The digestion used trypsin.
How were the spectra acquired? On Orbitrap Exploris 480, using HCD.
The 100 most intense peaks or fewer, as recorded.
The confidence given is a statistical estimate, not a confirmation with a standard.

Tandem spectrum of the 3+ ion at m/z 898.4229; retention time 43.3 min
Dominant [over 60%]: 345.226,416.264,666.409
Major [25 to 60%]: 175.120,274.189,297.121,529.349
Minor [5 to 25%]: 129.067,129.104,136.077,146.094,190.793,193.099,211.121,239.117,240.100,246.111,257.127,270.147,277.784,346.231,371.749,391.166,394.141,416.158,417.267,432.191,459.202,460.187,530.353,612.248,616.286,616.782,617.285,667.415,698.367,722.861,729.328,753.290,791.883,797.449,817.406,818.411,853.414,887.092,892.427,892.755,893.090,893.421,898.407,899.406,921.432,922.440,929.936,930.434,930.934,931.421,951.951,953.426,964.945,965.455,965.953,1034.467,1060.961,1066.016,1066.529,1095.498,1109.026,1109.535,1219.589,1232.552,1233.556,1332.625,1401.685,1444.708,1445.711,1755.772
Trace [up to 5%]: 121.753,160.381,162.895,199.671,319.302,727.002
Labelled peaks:
136.077: Y immonium
175.120: y1
239.117: b2-H2O
240.100: b2-NH3
257.127: b2
274.189: y2
297.121: b3-NH3
345.226: y3
346.231: y3 iso1
416.158: HYD internal
416.264: y4
417.267: y4 iso1
459.202: b4-H2O
460.187: b4-NH3
529.349: y5
530.353: y5 iso1
616.286: b11-H2O++
616.782: y10++
617.285: y10++ iso1
666.409: y6
667.415: y6 iso1
722.861: y12++
817.406: y7
818.411: y7 iso1
853.414: y14++
892.427: prec-H2O+++
892.755: prec-H2O+++ iso1
893.090: prec-H2O+++ iso2
893.421: prec-H2O+++ iso3
929.936: b16-H2O++
930.434: b16-NH3++
930.934: b16-NH3++ iso1
1095.498: y9
1109.026: y19++
1109.535: y19++ iso1
1232.552: y10
1233.556: y10 iso1
1444.708: y12
1445.711: y12 iso1
Suggested sequence: QQGYSTVSHFNIVHYDC[Trioxidation]HLAAVR, probability 90%
Modified residues: trioxidation on C17
Molecular formula: C117H173N35O37S
Calculated mass: 2692.2452 Da
Matched intensity: 72%
Observed mass: 2692.247 Da
Order not shown by the fragments: G3-Y4, S5-H9, F10-N11, I12-V13, Y15-D16